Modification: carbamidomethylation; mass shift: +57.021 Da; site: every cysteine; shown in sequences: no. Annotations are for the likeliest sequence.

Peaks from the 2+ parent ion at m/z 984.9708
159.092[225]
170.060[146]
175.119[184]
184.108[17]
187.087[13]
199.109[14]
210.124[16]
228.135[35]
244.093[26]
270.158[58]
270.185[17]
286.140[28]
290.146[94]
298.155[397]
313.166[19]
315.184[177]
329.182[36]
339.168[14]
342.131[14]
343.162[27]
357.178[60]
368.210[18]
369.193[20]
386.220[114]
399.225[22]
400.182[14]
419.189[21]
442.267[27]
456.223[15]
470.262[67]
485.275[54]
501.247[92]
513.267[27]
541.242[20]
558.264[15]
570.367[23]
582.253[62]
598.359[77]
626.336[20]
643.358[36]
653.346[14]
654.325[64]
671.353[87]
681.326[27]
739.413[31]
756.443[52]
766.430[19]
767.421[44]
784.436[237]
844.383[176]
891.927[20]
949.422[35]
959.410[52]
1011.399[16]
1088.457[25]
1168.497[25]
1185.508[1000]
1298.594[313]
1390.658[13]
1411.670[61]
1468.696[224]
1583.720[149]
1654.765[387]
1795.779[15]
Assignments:
* 159.092 = immonium W
* 175.119 = y1
* 244.093 = int. ADG
* 286.140 = int. DGL
* 290.146 = y2
* 298.155 = b2-NH3
* 315.184 = b2
* 342.131 = int. PED
* 357.178 = int. ADGL
* 368.210 = b3-H2O
* 369.193 = b3-NH3
* 386.220 = b3
* 399.225 = int. DGLL
* 419.189 = y3
* 501.247 = b4
* 541.242 = b5-NH3
* 558.264 = b5
* 582.253 = y4
* 643.358 = a6
* 653.346 = b6-H2O
* 654.325 = b6-NH3
* 671.353 = b6
* 681.326 = y5
* 756.443 = a7
* 766.430 = b7-H2O
* 784.436 = b7
* 844.383 = y6
* 891.927 = y15++
* 959.410 = y7
* 1088.457 = y8
* 1185.508 = y9
* 1298.594 = y10
* 1411.670 = y11
* 1468.696 = y12
* 1583.720 = y13
* 1654.765 = y14
ID: WKADGLLPEDYVYEDR
P(correct): 99%
PTMs: none | Elemental formula: C90H129N21O29 | Monoisotopic mass: 1967.9265 Da | Precursor mass error: +0.3 ppm | Matched intensity: 83% | Backbone bonds with an ion: 15 of 15 | Species: Leishmania tarentolae | Precursor neutral mass: 1967.927 Da | Order taken from the database: none

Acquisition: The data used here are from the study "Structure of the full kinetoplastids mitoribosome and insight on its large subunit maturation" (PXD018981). The study covers Leishmania tarentolae and Trypanosoma cruzi cruzi. Proteins were proteolysed with trypsin. Run on Q Exactive.